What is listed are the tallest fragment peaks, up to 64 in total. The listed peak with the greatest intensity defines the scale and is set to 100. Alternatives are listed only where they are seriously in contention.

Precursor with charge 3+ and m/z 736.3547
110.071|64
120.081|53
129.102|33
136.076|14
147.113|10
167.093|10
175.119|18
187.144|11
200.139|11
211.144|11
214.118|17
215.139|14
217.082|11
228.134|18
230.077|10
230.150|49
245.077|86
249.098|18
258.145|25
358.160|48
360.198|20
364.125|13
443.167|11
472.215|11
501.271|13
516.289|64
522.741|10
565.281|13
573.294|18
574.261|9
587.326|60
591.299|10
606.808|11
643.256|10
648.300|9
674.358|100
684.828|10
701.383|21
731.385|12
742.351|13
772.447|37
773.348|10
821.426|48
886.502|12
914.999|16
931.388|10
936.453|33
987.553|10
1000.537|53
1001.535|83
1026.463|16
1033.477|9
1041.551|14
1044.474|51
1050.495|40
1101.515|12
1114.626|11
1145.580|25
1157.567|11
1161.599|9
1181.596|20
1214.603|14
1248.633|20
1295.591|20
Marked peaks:
H immonium: 110.071
F immonium: 120.081
y1: 175.119
a2: 187.144
internal-NI-CO: 200.139
b2: 215.139
internal-NI: 228.134
internal-ND: 230.077
y3: 360.198
y5: 516.289
b9(2+): 522.741
y11-H2O(2+): 573.294
y6: 587.326
y7: 674.358
b6: 742.351
y8: 821.426
y9: 936.453
b9-H2O: 1026.463
y10-NH3: 1033.477
b9: 1044.474
y10: 1050.495
b10: 1157.567
Candidate: LTGFH(cam)ETSNINDFSAGVANR, probability 0.60 or LTGFHE(cam)TSNINDFSAGVANR, probability 0.10
Precursor neutral mass: 2206.042 Da

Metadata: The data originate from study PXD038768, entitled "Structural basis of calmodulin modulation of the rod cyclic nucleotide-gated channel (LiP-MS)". The sample derives from Bos taurus. Limited proteolysis coupled to mass spectrometry (LiP-MS) was used to map structural changes in the rod cyclic nucleotide-gated channel when it binds calmodulin, directly in native bovine rod outer segment membranes. Membrane suspensions were incubated with increasing amounts of calmodulin (0-3 ug) and briefly digested with proteinase K (LiP), or mock-treated with water as trypsin-only controls, in quadruplicates. The sample: material: rod outer segment membranes. Digest: trypsin. The fragmentation method was HCD, and the measurements were made on Orbitrap Exploris 480.